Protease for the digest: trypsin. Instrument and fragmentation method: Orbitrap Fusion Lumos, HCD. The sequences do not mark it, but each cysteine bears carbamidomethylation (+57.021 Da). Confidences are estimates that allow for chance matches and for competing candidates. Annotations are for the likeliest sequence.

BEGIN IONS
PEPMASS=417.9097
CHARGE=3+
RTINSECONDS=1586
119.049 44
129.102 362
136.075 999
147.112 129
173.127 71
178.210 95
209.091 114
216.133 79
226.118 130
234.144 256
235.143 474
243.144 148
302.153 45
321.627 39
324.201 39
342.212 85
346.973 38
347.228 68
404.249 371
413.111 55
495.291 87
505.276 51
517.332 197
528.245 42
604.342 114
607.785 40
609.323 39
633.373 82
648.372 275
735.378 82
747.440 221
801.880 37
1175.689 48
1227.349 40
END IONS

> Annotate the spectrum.
129.102 y1-H2O; 136.075 immonium Y; 147.112 y1; 216.133 y2-H2O; 234.144 y2; 235.143 a2; 243.144 NK internal; 302.153 MIG internal; 342.212 VNK internal; 347.228 y3; 404.249 y4; 495.291 y9^2+; 505.276 b4; 517.332 y5; 604.342 b5; 648.372 y6; 735.378 b6; 747.440 y7

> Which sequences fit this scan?
- YVNKVMIGLSK [0.99]